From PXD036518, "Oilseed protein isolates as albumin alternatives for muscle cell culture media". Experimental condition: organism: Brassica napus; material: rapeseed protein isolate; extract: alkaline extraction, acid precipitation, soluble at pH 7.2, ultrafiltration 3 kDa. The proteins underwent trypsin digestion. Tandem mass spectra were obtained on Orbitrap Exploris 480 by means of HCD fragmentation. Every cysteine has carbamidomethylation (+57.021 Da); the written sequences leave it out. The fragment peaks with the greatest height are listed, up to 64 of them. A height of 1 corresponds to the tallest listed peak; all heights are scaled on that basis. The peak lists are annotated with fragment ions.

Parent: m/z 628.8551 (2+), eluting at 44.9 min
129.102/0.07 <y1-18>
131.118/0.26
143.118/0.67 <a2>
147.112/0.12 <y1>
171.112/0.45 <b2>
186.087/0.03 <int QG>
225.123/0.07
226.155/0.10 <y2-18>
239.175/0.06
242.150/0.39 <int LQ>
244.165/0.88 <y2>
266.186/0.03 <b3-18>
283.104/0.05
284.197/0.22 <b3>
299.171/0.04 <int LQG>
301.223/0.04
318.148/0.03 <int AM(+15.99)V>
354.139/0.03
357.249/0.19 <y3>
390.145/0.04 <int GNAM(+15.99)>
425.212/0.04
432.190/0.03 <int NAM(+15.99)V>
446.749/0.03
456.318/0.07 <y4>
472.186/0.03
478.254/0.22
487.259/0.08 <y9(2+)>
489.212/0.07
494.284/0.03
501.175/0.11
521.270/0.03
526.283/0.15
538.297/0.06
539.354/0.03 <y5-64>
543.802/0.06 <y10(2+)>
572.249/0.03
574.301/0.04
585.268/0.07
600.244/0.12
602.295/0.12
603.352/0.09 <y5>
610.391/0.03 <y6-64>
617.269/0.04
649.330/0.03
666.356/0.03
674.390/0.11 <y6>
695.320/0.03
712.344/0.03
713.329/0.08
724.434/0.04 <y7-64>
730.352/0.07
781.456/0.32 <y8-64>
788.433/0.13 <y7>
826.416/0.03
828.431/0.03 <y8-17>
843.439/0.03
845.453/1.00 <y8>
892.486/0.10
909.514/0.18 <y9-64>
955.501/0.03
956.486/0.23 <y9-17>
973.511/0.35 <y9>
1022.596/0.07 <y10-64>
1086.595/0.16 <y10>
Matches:
#1 GILQGNAM(+15.99)VLPK	low
#2 GIIQGNAM(+15.99)VLPK	low
Precursor neutral mass: 1255.696 Da